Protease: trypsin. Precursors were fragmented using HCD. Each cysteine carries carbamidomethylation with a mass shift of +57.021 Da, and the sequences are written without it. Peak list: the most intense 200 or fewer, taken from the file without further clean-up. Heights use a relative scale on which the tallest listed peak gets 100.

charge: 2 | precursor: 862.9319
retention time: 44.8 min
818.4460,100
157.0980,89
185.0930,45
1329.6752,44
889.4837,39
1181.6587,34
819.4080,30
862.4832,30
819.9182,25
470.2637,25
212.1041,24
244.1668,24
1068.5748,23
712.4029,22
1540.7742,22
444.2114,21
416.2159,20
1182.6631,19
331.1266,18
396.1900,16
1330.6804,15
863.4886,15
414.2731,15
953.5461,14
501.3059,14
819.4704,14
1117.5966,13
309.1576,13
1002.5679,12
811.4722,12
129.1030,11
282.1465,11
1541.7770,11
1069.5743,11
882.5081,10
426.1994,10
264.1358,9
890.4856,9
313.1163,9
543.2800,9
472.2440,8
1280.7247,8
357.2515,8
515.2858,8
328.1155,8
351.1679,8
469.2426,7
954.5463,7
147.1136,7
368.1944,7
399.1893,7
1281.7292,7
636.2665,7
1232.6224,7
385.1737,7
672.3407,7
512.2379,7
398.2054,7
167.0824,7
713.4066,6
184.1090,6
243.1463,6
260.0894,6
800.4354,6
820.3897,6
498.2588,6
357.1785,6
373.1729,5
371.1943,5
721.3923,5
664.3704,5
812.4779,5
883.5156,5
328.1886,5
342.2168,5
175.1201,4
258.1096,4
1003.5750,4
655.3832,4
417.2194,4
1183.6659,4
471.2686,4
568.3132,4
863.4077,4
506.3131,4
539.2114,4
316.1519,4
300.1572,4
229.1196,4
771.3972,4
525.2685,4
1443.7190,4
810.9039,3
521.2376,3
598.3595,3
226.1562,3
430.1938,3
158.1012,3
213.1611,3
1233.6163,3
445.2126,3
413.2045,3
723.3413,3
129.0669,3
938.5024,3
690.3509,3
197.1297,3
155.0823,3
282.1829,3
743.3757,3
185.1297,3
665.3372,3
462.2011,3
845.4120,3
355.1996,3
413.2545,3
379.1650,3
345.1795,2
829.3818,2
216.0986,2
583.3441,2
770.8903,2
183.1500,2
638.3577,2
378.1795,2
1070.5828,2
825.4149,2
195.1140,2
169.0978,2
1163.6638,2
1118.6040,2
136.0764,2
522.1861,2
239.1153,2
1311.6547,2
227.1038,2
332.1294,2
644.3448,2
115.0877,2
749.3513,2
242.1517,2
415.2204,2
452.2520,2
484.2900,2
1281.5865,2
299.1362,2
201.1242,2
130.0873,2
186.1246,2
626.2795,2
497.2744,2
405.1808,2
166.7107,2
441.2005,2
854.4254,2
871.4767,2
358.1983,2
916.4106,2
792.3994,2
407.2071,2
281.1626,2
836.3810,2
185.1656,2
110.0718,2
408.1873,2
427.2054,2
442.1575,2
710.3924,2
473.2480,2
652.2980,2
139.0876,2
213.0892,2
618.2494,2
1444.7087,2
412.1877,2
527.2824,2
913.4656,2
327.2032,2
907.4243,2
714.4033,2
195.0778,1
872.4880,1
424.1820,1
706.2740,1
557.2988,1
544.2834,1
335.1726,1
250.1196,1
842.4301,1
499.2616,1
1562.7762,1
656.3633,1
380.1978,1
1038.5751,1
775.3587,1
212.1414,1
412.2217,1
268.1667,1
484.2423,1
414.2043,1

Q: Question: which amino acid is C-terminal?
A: Lysine (K).

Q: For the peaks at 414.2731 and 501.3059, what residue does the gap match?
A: Here the gap is 87.0328, a match for serine (S) with its residue mass of 87.0320.

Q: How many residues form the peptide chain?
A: Length: 17 residues.

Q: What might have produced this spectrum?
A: SPPNPDN(+0.98)IAPGYSGPLK
Certainty: very likely

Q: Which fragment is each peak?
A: y1-H2O (129.1030); y1-NH3 (130.0873); immonium Y (136.0764); y1 (147.1136); int PG (155.0823); a2 (157.0980); a2 iso1 (158.1012); b2-H2O (167.0824); int AP (169.0978); int PN-CO (184.1090); b2 (185.0930); int IA (185.1297); int PP (195.1140); int N(+0.98)I-CO (201.1242); int PN (212.1041); int PD (213.0892); int N(+0.98)I (229.1196); b3-H2O (264.1358); int GPL (268.1667); b3 (282.1465); int IAP (282.1829); int N(+0.98)IA (300.1572); int PPN (309.1576); int PDN(+0.98) (328.1155); int SGPL (355.1996); y3 (357.2515); a4 (368.1944); b4-H2O (378.1795); b4-NH3 (379.1650); b4 (396.1900); int PGYS (405.1808); y4 (414.2731); int PNPD (424.1820); int PDN(+0.98)I (441.2005); int NPDN(+0.98) (442.1575); int PGYSG (462.2011); y5 (501.3059); int PDN(+0.98)IA (512.2379); int PPNPD (521.2376); int PNPDN(+0.98) (539.2114); int PPNPDN(+0.98) (636.2665); int PNPDN(+0.98)I (652.2980); y6 (664.3704); y13++ (665.3372); b7-NH3 (706.2740); y7 (721.3923); y15++ (770.8903); y8-H2O (800.4354); y16-NH3++ (810.9039); y8 (818.4460); b8 (836.3810); prec-NH3++ (854.4254); y9-H2O (871.4767); y9-H2O iso1 (872.4880); y9 (889.4837); y9 iso1 (890.4856); b9 (907.4243); y10 (1002.5679); y10 iso1 (1003.5750); y11 (1117.5966); y11 iso1 (1118.6040); y12 (1232.6224); y12 iso1 (1233.6163); y13-H2O (1311.6547); y13 (1329.6752); y13 iso1 (1330.6804); y14 (1443.7190); y15 (1540.7742); y15 iso1 (1541.7770)
Looks chimeric with: AGSDLVLDAAVGGKPEPK [z=2] - b2 (129.0669); b3 (216.0986); y2 (244.1668); b4 (331.1266); b5 (444.2114); y4 (470.2637); b6 (543.2800); y5 (598.3595); y6 (655.3832); b7 (656.3633); y7 (712.4029); b8 (771.3972); y8 (811.4722); b9 (842.4301); y9 (882.5081); b10 (913.4656); y10 (953.5461); y11 (1068.5748); y12 (1181.6587); y13 (1280.7247)